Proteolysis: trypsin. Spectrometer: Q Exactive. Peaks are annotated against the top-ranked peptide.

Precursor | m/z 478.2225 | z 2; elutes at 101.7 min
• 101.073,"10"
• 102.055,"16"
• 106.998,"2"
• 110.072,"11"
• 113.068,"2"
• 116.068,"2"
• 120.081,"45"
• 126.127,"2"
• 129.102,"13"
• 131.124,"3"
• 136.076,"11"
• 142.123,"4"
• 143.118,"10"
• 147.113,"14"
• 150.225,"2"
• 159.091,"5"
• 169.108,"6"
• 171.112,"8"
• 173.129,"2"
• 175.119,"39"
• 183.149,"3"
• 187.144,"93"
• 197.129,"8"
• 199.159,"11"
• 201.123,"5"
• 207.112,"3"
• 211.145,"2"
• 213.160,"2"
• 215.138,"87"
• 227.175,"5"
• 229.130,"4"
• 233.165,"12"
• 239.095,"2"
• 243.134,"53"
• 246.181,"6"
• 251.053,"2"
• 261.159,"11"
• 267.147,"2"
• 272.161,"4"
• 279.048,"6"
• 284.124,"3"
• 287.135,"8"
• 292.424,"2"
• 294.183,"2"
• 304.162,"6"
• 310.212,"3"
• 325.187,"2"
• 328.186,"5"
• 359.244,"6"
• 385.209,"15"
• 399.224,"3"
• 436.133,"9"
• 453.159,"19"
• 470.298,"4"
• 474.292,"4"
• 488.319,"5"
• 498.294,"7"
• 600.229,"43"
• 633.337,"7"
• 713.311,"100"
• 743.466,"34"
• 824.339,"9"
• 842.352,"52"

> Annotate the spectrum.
[(175.119, "y1"), (304.162, "y2"), (453.159, "y3"), (600.229, "y4"), (713.311, "y5"), (842.352, "y6"), (243.134, "b2"), (287.135, "y2-NH3"), (436.133, "y3-NH3"), (824.339, "y6-H2O"), (215.138, "a2"), (233.165, "int. LF-CO"), (251.053, "int. C[+45.9877]E-CO"), (261.159, "int. LF"), (279.048, "int. C[+45.9877]E"), (102.055, "immonium E"), (120.081, "immonium F")]

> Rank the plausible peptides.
{"IELFC[+45.9877]ER": 0.99}

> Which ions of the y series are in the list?
y1, y2, y3, y4, y5 and y6.